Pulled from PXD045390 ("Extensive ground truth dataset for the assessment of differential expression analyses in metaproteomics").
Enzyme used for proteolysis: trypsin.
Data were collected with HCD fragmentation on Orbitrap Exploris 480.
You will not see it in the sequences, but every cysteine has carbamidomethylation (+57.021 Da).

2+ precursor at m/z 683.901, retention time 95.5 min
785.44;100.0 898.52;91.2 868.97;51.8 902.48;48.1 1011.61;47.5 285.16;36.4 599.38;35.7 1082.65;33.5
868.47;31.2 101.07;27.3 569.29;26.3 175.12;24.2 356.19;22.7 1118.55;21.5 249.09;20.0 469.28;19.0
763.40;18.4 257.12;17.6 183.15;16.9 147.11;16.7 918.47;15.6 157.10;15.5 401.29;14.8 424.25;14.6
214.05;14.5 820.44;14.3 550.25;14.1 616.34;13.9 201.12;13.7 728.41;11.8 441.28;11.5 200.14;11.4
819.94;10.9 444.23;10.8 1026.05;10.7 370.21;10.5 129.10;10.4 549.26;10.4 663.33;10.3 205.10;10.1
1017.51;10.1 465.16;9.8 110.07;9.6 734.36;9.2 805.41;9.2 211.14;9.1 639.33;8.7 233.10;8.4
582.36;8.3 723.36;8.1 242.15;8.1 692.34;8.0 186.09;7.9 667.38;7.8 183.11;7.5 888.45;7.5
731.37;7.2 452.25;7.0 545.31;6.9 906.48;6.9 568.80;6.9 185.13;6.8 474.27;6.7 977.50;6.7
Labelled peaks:
| m/z | ion |
|---|---|
| 101.07 | immonium Q |
| 129.10 | a2 |
| 147.11 | y1 |
| 157.10 | b2 |
| 185.13 | int AL |
| 186.09 | int GQ |
| 257.12 | int GQA |
| 285.16 | b3 |
| 356.19 | b4 |
| 370.21 | int GQAL |
| 441.28 | a5 |
| 452.25 | b5-17 |
| 469.28 | b5 |
| 582.36 | b6 |
| 599.38 | y5 |
| 785.44 | y7 |
| 898.52 | y8 |
| 1011.61 | y9 |
| 1082.65 | y10 |
Leading candidate: VGQALLGEPELLK (very high)
PTMs: none | Theoretical neutral mass: 1365.7868 Da | Share of listed intensity explained: 46% | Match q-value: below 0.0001 | Measured neutral mass: 1365.787 Da
Likely interfering peptide: TM(ox)TDPLGDMLTR, charge 2, m/z 683.82; its peaks: y1 175.12, b2 249.09, b4 465.16, y6 692.34, y8 902.48, y9 1017.51, y10 1118.55